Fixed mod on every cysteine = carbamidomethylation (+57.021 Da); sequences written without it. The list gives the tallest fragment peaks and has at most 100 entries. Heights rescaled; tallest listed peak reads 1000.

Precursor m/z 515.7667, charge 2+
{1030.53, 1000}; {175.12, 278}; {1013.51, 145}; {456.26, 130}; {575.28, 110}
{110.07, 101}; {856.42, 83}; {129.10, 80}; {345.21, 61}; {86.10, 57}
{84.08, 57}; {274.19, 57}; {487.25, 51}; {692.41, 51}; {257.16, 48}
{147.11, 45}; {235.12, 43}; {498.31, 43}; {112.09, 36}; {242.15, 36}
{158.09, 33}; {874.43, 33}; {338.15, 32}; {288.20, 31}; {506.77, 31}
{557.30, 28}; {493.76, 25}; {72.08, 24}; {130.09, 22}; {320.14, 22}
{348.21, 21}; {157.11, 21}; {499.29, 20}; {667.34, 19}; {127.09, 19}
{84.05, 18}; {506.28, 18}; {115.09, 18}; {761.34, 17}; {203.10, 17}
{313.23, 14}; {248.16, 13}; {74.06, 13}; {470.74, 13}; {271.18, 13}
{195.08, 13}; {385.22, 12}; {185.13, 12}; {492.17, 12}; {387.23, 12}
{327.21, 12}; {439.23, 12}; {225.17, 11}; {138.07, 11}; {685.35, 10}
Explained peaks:
175.12,y1 +R
575.28,y5
761.34,y7 +AD
874.43,y8 +L
456.26,b4
557.30,b5 +T
856.42,b8 +PSD
157.11,y1-H2O
158.09,y1-NH3
439.23,b4-NH3
506.77,parent-H2O^2+
1030.53,parent
74.06,imm T
86.10,imm L/I
112.09,imm R-NH3
Match: RLADTPSDR, 99%
Formula: C41H71N15O16; Explained intensity: 59%; Bonds covered: 5 of 8; From protein: Leucyl aminopeptidase family protein (HWQ14_11430, A0A7H8UKQ6); Location: 163-171; Species: Enterobacter cloacae; Residues whose order the peaks leave open: A3-D4, P6-D8

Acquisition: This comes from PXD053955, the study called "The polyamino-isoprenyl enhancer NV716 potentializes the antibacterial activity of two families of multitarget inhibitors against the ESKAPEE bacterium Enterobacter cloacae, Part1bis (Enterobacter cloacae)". The origin of the sample is Enterobacter cloacae. Sample details: strain: ATCC 23355; material: cell lysate; extract: streptavidin enrichment of click-labelled proteins. Enzymatic digestion was performed using trypsin. Spectrometer: Q Exactive Plus. Fragment peaks have been charge-reduced to 1+ wherever their charge could be determined.